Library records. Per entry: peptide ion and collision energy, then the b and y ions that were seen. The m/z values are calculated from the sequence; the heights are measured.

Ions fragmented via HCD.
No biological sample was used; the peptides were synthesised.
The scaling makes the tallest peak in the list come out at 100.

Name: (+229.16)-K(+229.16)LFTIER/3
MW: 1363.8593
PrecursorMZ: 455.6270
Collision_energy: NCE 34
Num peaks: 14
175.119 100 y(1)
294.218 25 b(1)^2+
304.162 3 y(2)
350.760 21 b(2)^2+
417.246 4 y(3)
424.294 33 b(3)^2+
474.818 91 b(4)^2+
518.293 12 y(4)
531.360 53 b(5)^2+
587.428 2 b(1)
595.881 81 b(6)^2+
665.362 11 y(5)
778.446 11 y(6)
948.628 2 b(4)

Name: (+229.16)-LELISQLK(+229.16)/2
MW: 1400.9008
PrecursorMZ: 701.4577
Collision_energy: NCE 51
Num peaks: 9
343.254 44 b(1)
376.276 19 y(1)
472.297 100 b(2)
489.360 8 y(2)
585.381 31 b(3)
617.418 2 y(3)
698.465 10 b(4)
704.450 5 y(4)
785.497 4 b(5)

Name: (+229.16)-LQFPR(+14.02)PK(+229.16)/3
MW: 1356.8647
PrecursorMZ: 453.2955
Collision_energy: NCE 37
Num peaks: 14
237.168 13 y(2)^2+
343.254 18 b(1)
370.753 7 y(4)^2+
376.276 22 y(1)
444.287 6 y(5)^2+
471.313 60 b(2)
473.328 100 y(2)
491.805 1 b(6)^2+
508.316 14 y(6)^2+
618.381 36 b(3)
715.434 2 b(4)
740.498 2 y(4)
887.566 2 y(5)
1015.625 1 y(6)

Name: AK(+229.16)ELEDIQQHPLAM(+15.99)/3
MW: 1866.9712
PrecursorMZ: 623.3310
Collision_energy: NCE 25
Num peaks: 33
166.053 50 y(1)
237.090 37 y(2)
279.676 11 b(3)^2+
336.218 17 b(4)^2+
350.174 2 y(3)
400.739 19 b(5)^2+
420.705 13 y(7)^2+
429.302 34 b(2)
447.227 38 y(4)
458.253 73 b(6)^2+
477.247 11 y(8)^2+
514.795 37 b(7)^2+
534.761 4 y(9)^2+
558.345 100 b(3)
578.824 15 b(8)^2+
584.286 27 y(5)
642.854 8 b(9)^2+
655.824 5 y(11)^2+
671.429 35 b(4)
711.383 32 b(10)^2+
712.345 37 y(6)
759.909 5 b(11)^2+
800.472 29 b(5)
816.451 56 b(12)^2+
840.403 82 y(7)
851.970 70 b(13)^2+
915.498 54 b(6)
953.487 22 y(8)
1028.583 15 b(7)
1068.514 49 y(9)
1156.641 4 b(8)
1197.557 31 y(10)
1284.700 4 b(9)

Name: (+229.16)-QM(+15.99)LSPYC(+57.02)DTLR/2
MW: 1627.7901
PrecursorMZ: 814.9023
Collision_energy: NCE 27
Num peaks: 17
175.119 41 y(1)
288.203 8 y(2)
358.229 44 b(1)
389.251 100 y(3)
504.278 7 y(4)
505.264 14 b(2)
618.348 19 b(3)
664.308 6 y(5)
705.380 42 b(4)
924.424 31 y(7)
965.496 9 b(6)
1011.456 24 y(8)
1124.541 13 y(9)
1125.527 10 b(7)
1240.554 23 b(8)
1271.576 6 y(10)
1341.602 4 b(9)

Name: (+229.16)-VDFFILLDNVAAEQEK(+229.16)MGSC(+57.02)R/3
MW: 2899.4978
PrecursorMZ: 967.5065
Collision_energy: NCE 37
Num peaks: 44
175.119 16 y(1)
329.239 22 b(1)
335.150 4 y(2)
422.182 3 y(3)
444.266 74 b(2)
479.203 12 y(4)
484.254 13 y(6)^2+
548.776 3 y(7)^2+
591.334 44 b(3)
610.244 10 y(5)
612.805 13 y(8)^2+
677.326 5 y(9)^2+
712.845 8 y(10)^2+
738.402 97 b(4)
748.363 12 y(11)^2+
797.898 6 y(12)^2+
851.486 100 b(5)
854.919 27 y(13)^2+
912.432 5 y(14)^2+
964.570 59 b(6)
967.501 94 y(6)
968.975 7 y(15)^2+
1025.517 8 y(16)^2+
1077.655 12 b(7)
1082.059 5 y(17)^2+
1096.544 9 y(7)
1146.138 2 b(16)^2+
1155.593 4 y(18)^2+
1192.682 25 b(8)
1211.658 2 b(17)^2+
1224.603 12 y(8)
1229.127 6 y(19)^2+
1286.641 4 y(20)^2+
1306.724 12 b(9)
1353.645 13 y(9)
1363.700 6 b(20)^2+
1405.793 4 b(10)
1424.682 20 y(10)
1476.830 1 b(11)
1495.719 26 y(11)
1594.788 4 y(12)
1708.831 7 y(13)
1823.858 6 y(14)
1936.942 4 y(15)

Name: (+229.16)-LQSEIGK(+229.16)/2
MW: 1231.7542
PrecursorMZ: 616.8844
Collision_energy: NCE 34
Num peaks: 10
343.254 100 b(1)
376.276 42 y(1)
433.297 51 y(2)
471.313 42 b(2)
546.381 19 y(3)
558.345 17 b(3)
687.387 55 b(4)
762.456 49 y(5)
800.472 36 b(5)
890.514 45 y(6)

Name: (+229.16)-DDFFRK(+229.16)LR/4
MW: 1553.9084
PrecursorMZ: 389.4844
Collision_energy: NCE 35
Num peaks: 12
175.119 14 y(1)
288.203 3 y(2)
316.882 3 y(5)^3+
323.234 12 y(3)^2+
345.197 22 b(1)
365.904 100 y(6)^3+
404.247 25 y(7)^3+
423.245 3 b(6)^3+
455.735 2 b(5)^2+
460.224 78 b(2)
474.819 1 y(5)^2+
607.292 9 b(3)

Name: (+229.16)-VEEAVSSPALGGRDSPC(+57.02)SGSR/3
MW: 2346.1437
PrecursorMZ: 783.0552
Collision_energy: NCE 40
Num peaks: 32
175.119 46 y(1)
262.151 5 y(2)
319.172 9 y(3)
329.239 34 b(1)
406.204 11 y(4)
458.281 34 b(2)
539.738 2 y(10)^2+
566.235 4 y(5)
568.249 5 y(11)^2+
587.324 58 b(3)
624.791 3 y(12)^2+
658.361 100 b(4)
663.288 26 y(6)
708.836 11 y(14)^2+
741.909 4 b(13)^2+
750.320 81 y(7)
757.429 43 b(5)
795.868 7 y(16)^2+
799.423 10 b(14)^2+
842.939 2 b(15)^2+
844.461 26 b(6)
865.347 15 y(8)
880.921 10 y(18)^2+
931.493 16 b(7)
945.442 8 y(19)^2+
971.481 2 b(17)^2+
1009.963 13 y(20)^2+
1014.997 2 b(18)^2+
1043.507 2 b(19)^2+
1078.469 4 y(10)
1087.023 9 b(20)^2+
1099.583 10 b(9)

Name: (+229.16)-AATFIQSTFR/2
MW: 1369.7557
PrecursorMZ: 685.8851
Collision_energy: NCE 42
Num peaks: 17
175.119 100 y(1)
301.207 77 b(1)
322.187 22 y(2)
372.244 45 b(2)
423.235 10 y(3)
473.292 68 b(3)
510.267 11 y(4)
620.361 92 b(4)
638.326 7 y(5)
733.445 30 b(5)
751.410 6 y(6)
861.503 10 b(6)
898.478 6 y(7)
948.535 3 b(7)
999.526 6 y(8)
1070.563 8 y(9)
1196.651 5 b(9)

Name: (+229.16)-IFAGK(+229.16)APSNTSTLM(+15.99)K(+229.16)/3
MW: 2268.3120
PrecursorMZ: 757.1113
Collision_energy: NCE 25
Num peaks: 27
343.254 77 b(1)
376.276 23 y(1)
488.323 31 b(5)^2+
490.323 31 b(2)
523.311 19 y(2)
523.842 100 b(6)^2+
561.360 23 b(3)
612.329 15 y(9)^2+
615.884 23 b(8)^2+
636.395 12 y(3)
672.906 27 b(9)^2+
723.429 35 b(10)^2+
737.443 15 y(4)
766.945 31 b(11)^2+
817.469 31 b(12)^2+
824.475 19 y(5)
826.476 8 y(11)^2+
854.987 27 y(12)^2+
874.011 31 b(13)^2+
890.506 35 y(13)^2+
925.523 12 y(6)
947.529 15 b(14)^2+
964.040 88 y(14)^2+
1039.566 8 y(7)
1046.676 15 b(6)
1223.650 38 y(9)
1294.687 8 y(10)